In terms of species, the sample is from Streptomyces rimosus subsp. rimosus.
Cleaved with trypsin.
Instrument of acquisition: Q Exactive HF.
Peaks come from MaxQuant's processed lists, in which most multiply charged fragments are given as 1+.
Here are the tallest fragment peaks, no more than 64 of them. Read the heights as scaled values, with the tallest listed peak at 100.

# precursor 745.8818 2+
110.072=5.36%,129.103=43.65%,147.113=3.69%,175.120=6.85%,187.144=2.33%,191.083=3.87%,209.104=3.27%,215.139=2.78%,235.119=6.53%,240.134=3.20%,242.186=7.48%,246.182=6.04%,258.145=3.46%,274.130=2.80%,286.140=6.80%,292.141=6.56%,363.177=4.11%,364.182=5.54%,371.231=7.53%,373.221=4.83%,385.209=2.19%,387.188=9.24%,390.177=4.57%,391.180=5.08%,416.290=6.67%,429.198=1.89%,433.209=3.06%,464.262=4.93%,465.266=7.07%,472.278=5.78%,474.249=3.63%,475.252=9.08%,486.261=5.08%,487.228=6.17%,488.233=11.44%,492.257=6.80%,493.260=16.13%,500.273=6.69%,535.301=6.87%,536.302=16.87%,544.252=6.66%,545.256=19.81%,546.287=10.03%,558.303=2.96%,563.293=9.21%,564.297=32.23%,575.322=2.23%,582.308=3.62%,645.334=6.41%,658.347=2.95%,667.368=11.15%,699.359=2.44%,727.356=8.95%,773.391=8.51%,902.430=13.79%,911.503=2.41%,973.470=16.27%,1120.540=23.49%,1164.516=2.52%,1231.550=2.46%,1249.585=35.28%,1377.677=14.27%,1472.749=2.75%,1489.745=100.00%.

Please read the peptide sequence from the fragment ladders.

The precursor ion at m/z 745.8818 carries charge 2+, so its neutral mass is 1489.749 Da.

The y ladder begins at 19.018 (water plus a proton) and is read from the C-terminus:
y1 175.120: +156.102 = R
y3 373.221: +198.101 = maybe P + T; order not shown
y5 558.303: +185.082 = maybe A + N, or G + Q; order not shown
y6 645.334: +87.031 = S
y7 773.391: +128.057 = Q
y8 902.430: +129.039 = E
y9 973.470: +71.040 = A
y10 1120.540: +147.070 = F
y11 1249.585: +129.045 = E
y12 1377.677: +128.092 = K
How far from the last y ion to MH+? 113.08 = L/I

Stepping through the b ions from the N-terminus, beginning from a proton (1.007):
b2 242.186: +241.179 = maybe K + L/I; order not shown
b3 371.231: +129.045 = E

These singly charged ions give only part of the sequence: LKEFAEQS<gap 185.082><gap 198.101>R. I and L are not distinguished.

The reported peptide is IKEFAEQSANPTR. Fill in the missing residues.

185.082: AN, 185.080 by calculation
198.101: PT, 198.100 by calculation
Whole peptide: calculated 1489.753 Da, measured 1489.749.

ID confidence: very high, 99%
Fragment ions:
mz,ion
175.12,y1
373.22,y3
558.30,y5
645.33,y6
773.39,y7
902.43,y8
973.47,y9
1120.54,y10
1249.59,y11
1377.68,y12
242.19,b2
371.23,b3